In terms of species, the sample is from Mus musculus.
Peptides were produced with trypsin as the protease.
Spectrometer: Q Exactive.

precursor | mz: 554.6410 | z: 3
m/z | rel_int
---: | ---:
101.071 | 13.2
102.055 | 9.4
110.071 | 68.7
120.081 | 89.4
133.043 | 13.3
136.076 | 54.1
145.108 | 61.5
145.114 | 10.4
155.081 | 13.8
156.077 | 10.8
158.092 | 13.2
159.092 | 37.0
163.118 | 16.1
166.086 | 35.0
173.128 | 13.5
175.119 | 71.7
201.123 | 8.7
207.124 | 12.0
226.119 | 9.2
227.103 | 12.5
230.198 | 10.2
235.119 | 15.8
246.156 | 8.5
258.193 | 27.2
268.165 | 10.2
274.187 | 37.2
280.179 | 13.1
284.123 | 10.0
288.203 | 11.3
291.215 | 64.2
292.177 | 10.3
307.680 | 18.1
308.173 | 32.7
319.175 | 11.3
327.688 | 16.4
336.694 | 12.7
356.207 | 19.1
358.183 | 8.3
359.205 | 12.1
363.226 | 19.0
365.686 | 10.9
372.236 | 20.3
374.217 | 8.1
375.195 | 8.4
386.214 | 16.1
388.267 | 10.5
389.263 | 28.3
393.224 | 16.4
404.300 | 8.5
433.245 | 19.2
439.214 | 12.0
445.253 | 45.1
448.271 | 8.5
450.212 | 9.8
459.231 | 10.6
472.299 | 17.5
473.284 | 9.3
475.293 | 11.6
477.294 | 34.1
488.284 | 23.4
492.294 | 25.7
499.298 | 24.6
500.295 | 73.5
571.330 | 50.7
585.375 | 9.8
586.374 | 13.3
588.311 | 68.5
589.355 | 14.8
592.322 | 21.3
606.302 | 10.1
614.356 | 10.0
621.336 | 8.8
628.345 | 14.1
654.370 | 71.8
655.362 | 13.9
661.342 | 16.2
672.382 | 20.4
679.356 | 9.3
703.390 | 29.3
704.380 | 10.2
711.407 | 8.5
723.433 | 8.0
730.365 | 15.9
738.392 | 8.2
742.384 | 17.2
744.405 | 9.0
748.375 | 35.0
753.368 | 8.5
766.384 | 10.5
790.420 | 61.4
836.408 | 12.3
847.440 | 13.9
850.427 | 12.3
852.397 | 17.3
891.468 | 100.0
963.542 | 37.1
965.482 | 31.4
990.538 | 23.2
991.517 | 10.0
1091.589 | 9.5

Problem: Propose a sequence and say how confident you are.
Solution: [iTRAQ4plex]-LNQATVTSNRPGLF
Est. probability: 0.99

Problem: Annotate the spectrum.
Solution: 166.09 is y(1) +F, 433.25 is y(4) +PGL, 703.39 is y(6) +NR, 790.42 is y(7) +S, 891.47 is y(8) +T, 990.54 is y(9) +V, 1091.59 is y(10) +T, 258.19 is b(1) +[iTRAQ4plex]-L, 372.24 is b(2) +N, 500.30 is b(3) +Q, 571.33 is b(4) +A, 672.38 is b(5) +T, 654.37 is b(5)-H2O, 230.20 is a(1), 472.30 is a(3), 268.17 is int PGL, 358.18 is int SNR, 459.23 is int TSNR, 101.07 is immonium Q, 120.08 is immonium F, 145.11 is intact tag